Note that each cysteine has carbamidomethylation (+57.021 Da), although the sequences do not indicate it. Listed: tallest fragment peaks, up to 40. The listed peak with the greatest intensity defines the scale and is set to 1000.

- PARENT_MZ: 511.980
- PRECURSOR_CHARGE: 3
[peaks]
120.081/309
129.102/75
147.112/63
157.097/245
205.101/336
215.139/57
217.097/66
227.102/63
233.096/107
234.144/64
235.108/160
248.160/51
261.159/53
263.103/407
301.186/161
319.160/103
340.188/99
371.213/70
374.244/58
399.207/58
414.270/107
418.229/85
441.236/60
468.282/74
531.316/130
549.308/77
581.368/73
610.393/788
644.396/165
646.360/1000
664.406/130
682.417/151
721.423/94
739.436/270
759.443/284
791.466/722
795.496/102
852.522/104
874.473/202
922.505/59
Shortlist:
1. KLPEITIEPVIGPK - 99%
Modifications: none
Elemental formula: C72H124N16O20
Bonds covered: 8 of 13
Source protein: Trimethylguanosine synthase (LOC113497567, A0A7E5VXW6)
Protein positions: 405-418
Protein's organism: Trichoplusia ni
Marked peaks: 610.393 is y(6) | 739.436 is y(7) | 301.186 is y(3) | 682.417 is b(6) | 664.406 is b(6)-H2O | 414.270 is y(4) | 852.522 is y(8) | 795.496 is b(7) | 340.188 is int LPE | 721.423 is y(7)-H2O | 129.102 is y(1)-H2O | 468.282 is b(4) | 581.368 is b(5) | 147.112 is y(1) | 441.236 is int PEIT

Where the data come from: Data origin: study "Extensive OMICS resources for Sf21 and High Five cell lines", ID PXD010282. Species listed for the study: Spodoptera frugiperda and Trichoplusia ni. The sample: strain: High Five; material: cells; extract: tryptic peptides, high pH reversed-phase prefractionated; method: MaxQuant Andromeda peak list, HCD FTMS. The enzyme used for digestion was trypsin. Where isotope peaks gave a fragment's charge, it was converted to its singly charged m/z.